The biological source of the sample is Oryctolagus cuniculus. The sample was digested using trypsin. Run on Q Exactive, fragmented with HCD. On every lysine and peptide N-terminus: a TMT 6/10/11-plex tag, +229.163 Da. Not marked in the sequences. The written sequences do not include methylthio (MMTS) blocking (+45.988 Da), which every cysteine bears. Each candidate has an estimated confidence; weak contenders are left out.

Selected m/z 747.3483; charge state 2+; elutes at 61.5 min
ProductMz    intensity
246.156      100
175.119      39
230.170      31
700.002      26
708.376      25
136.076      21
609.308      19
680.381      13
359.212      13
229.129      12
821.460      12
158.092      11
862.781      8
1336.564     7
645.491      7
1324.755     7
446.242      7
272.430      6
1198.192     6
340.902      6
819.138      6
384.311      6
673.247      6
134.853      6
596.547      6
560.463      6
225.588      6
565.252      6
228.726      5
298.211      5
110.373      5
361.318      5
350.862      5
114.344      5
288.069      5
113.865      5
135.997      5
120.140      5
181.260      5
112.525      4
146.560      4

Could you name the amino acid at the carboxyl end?
Arginine, i.e. R.

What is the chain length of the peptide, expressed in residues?
Its length is 10 residues.

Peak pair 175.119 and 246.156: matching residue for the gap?
The peaks are 71.037 apart, matching alanine (A) with residue mass 71.037.

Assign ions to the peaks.
* 246.16 = y2
* 175.12 = y1
* 230.17 = intact tag
* 708.38 = b4
* 136.08 = imm. Y
* 609.31 = b3
* 680.38 = a4
* 359.21 = b1
* 229.13 = y2-17
* 821.46 = b5
* 158.09 = y1-17
* 446.24 = b2
* 673.25 = y5

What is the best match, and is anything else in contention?
ESYVLCYDAR
Conf.: fairly high

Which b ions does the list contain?
b1, b2, b3, b4 and b5.